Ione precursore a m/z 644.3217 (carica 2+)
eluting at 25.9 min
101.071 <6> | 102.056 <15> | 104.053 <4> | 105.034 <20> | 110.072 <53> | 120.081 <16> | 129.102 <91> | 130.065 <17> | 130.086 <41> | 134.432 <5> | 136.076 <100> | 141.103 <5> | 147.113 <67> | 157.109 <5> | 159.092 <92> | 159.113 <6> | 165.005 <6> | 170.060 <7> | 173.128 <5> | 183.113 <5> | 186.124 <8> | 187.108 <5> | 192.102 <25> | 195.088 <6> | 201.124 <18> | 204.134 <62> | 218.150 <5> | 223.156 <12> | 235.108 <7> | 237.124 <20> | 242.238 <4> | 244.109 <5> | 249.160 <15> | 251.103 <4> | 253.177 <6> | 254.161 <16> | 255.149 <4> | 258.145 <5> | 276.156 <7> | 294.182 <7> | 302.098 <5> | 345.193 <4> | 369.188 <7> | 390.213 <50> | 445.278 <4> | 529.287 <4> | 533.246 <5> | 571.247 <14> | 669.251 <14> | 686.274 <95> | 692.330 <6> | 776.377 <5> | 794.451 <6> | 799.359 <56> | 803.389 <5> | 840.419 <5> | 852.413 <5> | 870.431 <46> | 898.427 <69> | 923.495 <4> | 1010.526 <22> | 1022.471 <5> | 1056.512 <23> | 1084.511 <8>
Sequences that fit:
  RPDSDDIVWGK	99%
Modified residues: none | Molecular formula: C56H86N16O19 | Precursor mass error: +2.6 ppm | Intensity explained: 60% | Cleavages seen: 8 of 10 | Source protein: Sucrase-isomaltase, intestinal (Mgam2-ps, A0A571BDS5) | Residues: 1305-1315 | Neutral mass: 1286.629 Da
Labelled peaks:
101.071 <6> (?) | 102.056 <15> (?) | 104.053 <4> (?) | 105.034 <20> (?) | 110.072 <53> (?) | 120.081 <16> (?) | 129.102 <91> (y1-H2O) | 130.065 <17> (?) | 130.086 <41> (y1-NH3) | 134.432 <5> (?) | 136.076 <100> (?) | 141.103 <5> (?) | 147.113 <67> (y1) | 157.109 <5> (?) | 159.092 <92> (imm. W) | 159.113 <6> (?) | 165.005 <6> (?) | 170.060 <7> (?) | 173.128 <5> (?) | 183.113 <5> (?) | 186.124 <8> (y2-H2O) | 187.108 <5> (y2-NH3) | 192.102 <25> (?) | 195.088 <6> (?) | 201.124 <18> (?) | 204.134 <62> (y2) | 218.150 <5> (?) | 223.156 <12> (?) | 235.108 <7> (?) | 237.124 <20> (?) | 242.238 <4> (?) | 244.109 <5> (int. WG) | 249.160 <15> (?) | 251.103 <4> (?) | 253.177 <6> (?) | 254.161 <16> (b2) | 255.149 <4> (?) | 258.145 <5> (?) | 276.156 <7> (?) | 294.182 <7> (?) | 302.098 <5> (?) | 345.193 <4> (?) | 369.188 <7> (b3) | 390.213 <50> (y3) | 445.278 <4> (?) | 529.287 <4> (?) | 533.246 <5> (?) | 571.247 <14> (b5) | 669.251 <14> (b6-NH3) | 686.274 <95> (b6) | 692.330 <6> (?) | 776.377 <5> (?) | 794.451 <6> (?) | 799.359 <56> (b7) | 803.389 <5> (?) | 840.419 <5> (?) | 852.413 <5> (?) | 870.431 <46> (a8) | 898.427 <69> (b8) | 923.495 <4> (?) | 1010.526 <22> (?) | 1022.471 <5> (?) | 1056.512 <23> (a9) | 1084.511 <8> (b9)

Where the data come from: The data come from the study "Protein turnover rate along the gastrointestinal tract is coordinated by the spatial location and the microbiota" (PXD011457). The sample analysed here came from Mus musculus. Experimental condition: fraction: SAX fraction pH 3. Enzymatic digestion was performed using trypsin. Fragmentation was carried out by HCD.